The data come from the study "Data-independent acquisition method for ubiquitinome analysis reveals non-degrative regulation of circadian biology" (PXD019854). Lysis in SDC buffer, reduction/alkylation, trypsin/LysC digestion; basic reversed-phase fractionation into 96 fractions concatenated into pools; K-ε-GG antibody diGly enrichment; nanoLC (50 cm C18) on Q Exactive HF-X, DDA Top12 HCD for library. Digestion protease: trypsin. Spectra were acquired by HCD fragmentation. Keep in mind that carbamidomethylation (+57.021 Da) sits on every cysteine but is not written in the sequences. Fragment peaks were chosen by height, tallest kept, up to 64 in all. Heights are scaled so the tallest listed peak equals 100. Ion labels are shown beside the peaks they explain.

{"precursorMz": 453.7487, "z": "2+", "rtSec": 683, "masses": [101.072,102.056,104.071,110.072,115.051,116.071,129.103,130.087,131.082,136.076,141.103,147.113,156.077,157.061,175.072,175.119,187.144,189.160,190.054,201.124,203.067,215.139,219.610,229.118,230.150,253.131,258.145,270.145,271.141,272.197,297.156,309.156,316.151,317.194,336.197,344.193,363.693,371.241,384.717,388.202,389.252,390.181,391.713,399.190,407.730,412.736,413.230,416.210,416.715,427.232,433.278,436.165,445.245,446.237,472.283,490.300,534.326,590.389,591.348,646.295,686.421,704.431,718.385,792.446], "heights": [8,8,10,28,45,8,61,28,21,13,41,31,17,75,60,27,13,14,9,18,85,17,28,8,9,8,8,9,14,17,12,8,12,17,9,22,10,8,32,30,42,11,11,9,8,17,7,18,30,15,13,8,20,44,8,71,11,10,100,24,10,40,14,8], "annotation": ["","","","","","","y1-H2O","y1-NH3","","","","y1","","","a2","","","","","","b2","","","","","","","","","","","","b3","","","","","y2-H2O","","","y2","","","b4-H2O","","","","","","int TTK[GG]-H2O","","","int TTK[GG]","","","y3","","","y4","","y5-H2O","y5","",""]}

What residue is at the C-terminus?
Lysine, symbol K.

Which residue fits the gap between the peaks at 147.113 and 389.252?
Here the gap is 242.139, a match for lysine (K) with a diglycine remnant of ubiquitin with its residue mass of 242.138.

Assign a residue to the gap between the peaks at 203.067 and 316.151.
Here the gap is 113.084, a match for leucine or isoleucine (L/I) with its residue mass of 113.084.

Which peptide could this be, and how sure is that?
{"SDLTTK[GG]K": "confident"}

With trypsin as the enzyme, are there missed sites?
Zero.

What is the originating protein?
Ras-related protein Rab-1B (RAB1B, Q9H0U4), residues 123 to 129 (shared; other genes: 1).

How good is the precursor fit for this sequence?
Theoretical m/z 453.7482; mass error +1.1 ppm.